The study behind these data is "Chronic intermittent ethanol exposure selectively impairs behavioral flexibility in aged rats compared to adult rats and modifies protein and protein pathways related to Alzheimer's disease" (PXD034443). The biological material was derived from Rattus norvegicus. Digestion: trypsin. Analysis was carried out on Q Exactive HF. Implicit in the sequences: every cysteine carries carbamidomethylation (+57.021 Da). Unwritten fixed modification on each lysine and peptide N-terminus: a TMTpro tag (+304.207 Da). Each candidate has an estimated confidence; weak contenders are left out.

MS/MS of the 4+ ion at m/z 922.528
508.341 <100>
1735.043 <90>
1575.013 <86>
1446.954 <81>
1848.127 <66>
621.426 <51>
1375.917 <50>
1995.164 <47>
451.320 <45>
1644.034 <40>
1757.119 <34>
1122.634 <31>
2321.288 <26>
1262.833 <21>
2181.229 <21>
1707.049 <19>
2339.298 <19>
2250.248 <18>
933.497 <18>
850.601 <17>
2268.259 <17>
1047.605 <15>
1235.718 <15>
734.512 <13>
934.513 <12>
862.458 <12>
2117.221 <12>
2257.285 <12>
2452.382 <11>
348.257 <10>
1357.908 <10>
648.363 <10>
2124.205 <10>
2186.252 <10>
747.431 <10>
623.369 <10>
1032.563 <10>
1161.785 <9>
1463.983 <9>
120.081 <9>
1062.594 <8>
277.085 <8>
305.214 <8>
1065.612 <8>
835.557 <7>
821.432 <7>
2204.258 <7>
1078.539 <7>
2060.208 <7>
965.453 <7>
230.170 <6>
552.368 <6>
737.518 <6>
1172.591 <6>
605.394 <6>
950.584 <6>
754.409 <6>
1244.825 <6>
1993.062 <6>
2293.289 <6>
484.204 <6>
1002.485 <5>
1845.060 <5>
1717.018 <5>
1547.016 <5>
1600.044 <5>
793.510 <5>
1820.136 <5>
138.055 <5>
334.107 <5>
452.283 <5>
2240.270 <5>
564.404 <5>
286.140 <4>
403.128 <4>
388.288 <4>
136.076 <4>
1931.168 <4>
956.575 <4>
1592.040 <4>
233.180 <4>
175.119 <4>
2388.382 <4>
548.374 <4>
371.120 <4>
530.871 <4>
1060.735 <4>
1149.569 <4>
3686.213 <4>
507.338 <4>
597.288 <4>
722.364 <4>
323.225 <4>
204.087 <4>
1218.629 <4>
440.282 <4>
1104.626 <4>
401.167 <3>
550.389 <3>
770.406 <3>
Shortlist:
- KLPLTTLAQCLM[Oxidation]EGSAILGDDTLLGK	0.99
Calculated mass: 3686.0820 Da; Matched intensity: 72%; Backbone bonds with an ion: 24 of 25; Source protein: Rho GTPase-activating protein 44 (Arhgap44, F1LQX4); Protein positions: 68-93; Organism: Rattus norvegicus; Precursor neutral mass: 3686.083 Da; Order not shown by the fragments: P3-L4
Assignments:
451.320: y1
508.341: y2
621.426: y3
734.512: y4
835.557: y5
950.584: y6
1065.612: y7
1122.634: y8
1235.718: y9
737.518: b1
850.601: b2
1060.735: b4
530.871: b4(2+)
1161.785: b5
1262.833: b6
1375.917: b7
1446.954: b8
1575.013: b9
1735.043: b10
1848.127: b11
1995.164: b12
2124.205: b13
2181.229: b14
2268.259: b15
2339.298: b16
2452.382: b17
1047.605: y7-H2O
1104.626: y8-H2O
1244.825: b6-H2O
1357.908: b7-H2O
1717.018: b10-H2O
1931.168: b12-CH4SO
2060.208: b13-CH4SO
2117.221: b14-CH4SO
2204.258: b15-CH4SO
2250.248: b15-H2O
2321.288: b16-H2O
2388.382: b17-CH4SO
1547.016: a9
1707.049: a10
1820.136: a11
2240.270: a15
277.085: internal M[Oxidation]E
286.140: internal LGD
334.107: internal M[Oxidation]EG
401.167: internal LGDD
305.214: whole tag